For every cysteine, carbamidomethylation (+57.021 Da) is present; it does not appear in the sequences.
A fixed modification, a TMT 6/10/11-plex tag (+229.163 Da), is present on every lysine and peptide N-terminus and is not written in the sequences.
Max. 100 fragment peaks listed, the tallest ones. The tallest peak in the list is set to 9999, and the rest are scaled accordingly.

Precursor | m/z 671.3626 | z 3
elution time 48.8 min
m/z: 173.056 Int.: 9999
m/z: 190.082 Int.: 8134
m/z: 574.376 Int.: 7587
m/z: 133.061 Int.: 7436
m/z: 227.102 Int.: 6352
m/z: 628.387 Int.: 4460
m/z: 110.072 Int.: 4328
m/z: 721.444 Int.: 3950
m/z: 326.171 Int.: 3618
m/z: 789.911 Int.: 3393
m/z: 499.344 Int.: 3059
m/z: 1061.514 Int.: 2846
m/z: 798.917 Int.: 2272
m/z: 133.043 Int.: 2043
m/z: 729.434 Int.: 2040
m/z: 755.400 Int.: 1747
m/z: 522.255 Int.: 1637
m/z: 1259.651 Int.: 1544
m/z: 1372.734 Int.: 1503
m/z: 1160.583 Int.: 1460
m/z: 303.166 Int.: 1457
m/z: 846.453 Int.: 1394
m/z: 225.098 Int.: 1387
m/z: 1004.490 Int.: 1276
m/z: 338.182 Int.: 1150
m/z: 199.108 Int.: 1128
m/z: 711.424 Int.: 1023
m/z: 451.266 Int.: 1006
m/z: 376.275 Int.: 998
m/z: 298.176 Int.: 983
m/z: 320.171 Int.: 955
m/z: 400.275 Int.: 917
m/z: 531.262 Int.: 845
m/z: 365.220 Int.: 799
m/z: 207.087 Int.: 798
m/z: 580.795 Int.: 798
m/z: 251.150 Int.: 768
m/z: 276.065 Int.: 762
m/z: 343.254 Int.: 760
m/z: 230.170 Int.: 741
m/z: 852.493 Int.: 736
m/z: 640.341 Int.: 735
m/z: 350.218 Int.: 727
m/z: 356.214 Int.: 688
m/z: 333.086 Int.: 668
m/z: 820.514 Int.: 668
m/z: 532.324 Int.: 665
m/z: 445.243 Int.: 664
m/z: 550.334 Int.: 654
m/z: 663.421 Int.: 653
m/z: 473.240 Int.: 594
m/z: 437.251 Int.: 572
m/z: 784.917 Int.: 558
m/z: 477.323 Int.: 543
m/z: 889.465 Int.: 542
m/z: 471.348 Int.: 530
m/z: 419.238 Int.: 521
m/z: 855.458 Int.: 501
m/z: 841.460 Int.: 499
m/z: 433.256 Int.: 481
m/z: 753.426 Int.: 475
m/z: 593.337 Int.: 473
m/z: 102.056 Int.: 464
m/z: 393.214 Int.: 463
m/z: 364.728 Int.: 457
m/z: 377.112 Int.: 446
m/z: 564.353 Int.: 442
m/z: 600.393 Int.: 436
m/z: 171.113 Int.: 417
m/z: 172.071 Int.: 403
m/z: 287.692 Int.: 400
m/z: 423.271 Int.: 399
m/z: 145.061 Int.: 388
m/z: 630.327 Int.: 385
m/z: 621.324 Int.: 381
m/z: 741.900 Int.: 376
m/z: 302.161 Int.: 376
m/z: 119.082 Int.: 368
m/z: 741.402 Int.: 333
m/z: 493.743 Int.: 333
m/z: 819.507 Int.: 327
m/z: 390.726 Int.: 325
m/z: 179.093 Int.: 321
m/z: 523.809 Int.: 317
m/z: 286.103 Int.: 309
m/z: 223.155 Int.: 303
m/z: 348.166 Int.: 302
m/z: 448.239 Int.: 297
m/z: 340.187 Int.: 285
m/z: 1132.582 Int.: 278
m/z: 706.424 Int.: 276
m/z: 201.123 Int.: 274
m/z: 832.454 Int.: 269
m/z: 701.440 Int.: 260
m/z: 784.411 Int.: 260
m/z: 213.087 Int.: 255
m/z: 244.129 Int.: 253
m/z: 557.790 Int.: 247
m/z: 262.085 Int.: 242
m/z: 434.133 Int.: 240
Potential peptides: {"LGVETCDGVVIHSLIGN": 0.99}
Modifications: only the fixed ones
Elemental formula: C84[13C]4H147N22[15N]O28S
Explained intensity: 64%
Bonds covered: 16 of 16
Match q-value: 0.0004
Neutral mass: 2011.066 Da
Termini: one end was not made by the enzyme
Fragment annotation:
mz,ion
102.06,imm E
110.07,imm H
133.04,imm C(cam)
133.06,y1
171.11,int. IG
172.07,y2-H2O
173.06,y2-NH3
190.08,y2
201.12,int. SL
207.09,int. HS-H2O
223.16,int. IH-CO
225.10,int. HS
230.17,whole tag
251.15,int. IH
262.09,int. TC
276.07,int. CD
303.17,y3
320.17,int. IHS-H2O
333.09,int. CDG
338.18,int. IHS
343.25,b1
350.22,int. VIH
377.11,int. TCD
400.28,b2
434.13,int. TCDG
437.25,int. VIHS
451.27,int. IHSL
471.35,a3
499.34,b3
600.39,a4
628.39,b4
640.34,y6
701.44,a5
711.42,b5-H2O
729.43,b5
753.43,y7
755.40,b12²⁺
789.91,b13-H2O²⁺
798.92,b13²⁺
846.45,b14-H2O²⁺
852.49,y8
855.46,b14²⁺
889.47,b6
1004.49,b7
1061.51,b8
1132.58,a9
1160.58,b9
1259.65,b10
1372.73,b11

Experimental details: This one is from Oceanidesulfovibrio marinus. Experimental condition: run type: fraction series; strain: CS1; material: cells. enzyme=trypsin. Spectra were recorded on Q Exactive Plus using HCD fragmentation.